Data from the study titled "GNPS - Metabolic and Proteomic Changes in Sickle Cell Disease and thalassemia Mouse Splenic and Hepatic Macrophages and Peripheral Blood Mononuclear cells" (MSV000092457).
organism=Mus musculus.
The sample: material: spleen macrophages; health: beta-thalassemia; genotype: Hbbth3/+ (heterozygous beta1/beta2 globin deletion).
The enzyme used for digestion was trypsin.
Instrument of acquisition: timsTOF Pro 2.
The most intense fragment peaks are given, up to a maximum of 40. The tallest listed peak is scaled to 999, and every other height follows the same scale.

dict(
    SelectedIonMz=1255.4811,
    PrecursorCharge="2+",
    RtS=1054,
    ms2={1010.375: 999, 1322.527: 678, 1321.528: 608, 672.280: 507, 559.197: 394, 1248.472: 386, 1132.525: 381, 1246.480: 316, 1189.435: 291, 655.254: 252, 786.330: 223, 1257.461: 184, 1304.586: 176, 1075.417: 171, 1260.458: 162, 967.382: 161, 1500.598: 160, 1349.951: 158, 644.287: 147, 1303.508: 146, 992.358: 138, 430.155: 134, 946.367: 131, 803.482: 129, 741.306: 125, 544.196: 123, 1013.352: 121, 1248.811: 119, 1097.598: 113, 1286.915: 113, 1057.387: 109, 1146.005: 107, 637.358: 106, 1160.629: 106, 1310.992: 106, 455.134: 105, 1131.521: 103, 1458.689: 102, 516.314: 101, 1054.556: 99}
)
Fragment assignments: 430.155: b4 | 559.197: b5 | 644.287: a6 | 655.254: b6-NH3 | 672.280: b6 | 786.330: b7 | 946.367: b8 | 967.382: y16-H2O++ | 992.358: y8-H2O | 1010.375: y8 | 1057.387: b9-NH3 | 1189.435: b10 | 1246.480: prec-H2O++ | 1303.508: y11-H2O | 1321.528: y11 | 1322.527: y11 iso1 | 1500.598: b13
Proposed peptide: DANEELNC[+57.0215]QDPDVGDM[+15.9949]EEEER
Posterior probability: 90%
Modified residues: carbamidomethylation on C8 and oxidation on M16; Elemental formula: C96H148N28O47S2; Theoretical neutral mass: 2508.9493 Da; Intensity explained: 61%; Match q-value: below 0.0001; Protein: Leucine-rich repeat flightless-interacting protein 1 (Lrrfip1, Q3UZ39); Taxon: Mus musculus